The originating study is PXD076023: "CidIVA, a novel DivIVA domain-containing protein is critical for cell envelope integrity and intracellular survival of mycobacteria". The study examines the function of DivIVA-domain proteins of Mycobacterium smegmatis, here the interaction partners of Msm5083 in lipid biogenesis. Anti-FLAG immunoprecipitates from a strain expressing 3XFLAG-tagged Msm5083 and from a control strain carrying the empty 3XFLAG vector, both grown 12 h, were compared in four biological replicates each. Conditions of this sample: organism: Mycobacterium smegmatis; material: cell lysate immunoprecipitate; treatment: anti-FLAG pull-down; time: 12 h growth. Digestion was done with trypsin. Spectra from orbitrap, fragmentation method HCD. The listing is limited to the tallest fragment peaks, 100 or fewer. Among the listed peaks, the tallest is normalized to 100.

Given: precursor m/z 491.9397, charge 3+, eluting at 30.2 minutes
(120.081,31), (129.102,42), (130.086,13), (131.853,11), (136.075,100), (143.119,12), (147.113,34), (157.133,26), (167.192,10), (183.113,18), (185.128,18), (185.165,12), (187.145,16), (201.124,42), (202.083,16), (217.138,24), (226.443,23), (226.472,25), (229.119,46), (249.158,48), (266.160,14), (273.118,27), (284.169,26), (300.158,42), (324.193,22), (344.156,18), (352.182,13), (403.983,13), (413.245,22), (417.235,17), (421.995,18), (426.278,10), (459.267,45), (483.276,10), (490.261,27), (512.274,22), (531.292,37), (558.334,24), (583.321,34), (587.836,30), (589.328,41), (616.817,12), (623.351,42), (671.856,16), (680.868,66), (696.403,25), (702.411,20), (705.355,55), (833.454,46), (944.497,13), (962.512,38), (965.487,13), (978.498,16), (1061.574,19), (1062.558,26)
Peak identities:
147.113 y1 +K
284.169 y2 +H
512.274 y4 +EV
583.321 y5 +A
696.403 y6 +I
833.454 y7 +H
417.235 y7^2
1061.574 y9 +VE
531.292 y9^2
587.836 y10^2 +I
623.351 y11^2 +A
680.868 y12^2 +D
229.119 b2 +ID
300.158 b3 +A
413.245 b4 +I
962.512 b9
129.102 y1-H2O
130.086 y1-NH3
266.160 y2-H2O
944.497 y8-H2O
671.856 y12-H2O^2
201.124 a2
157.133 internal AI-CO
185.128 internal AI
ID: IDAIVEHIAEVHK
Assignment confidence: very high
Mods: none
Elemental formula: C66H108N18O20
Share of listed intensity explained: 49%
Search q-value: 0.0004
Stretches of unproven order: V5-E6, E10-V11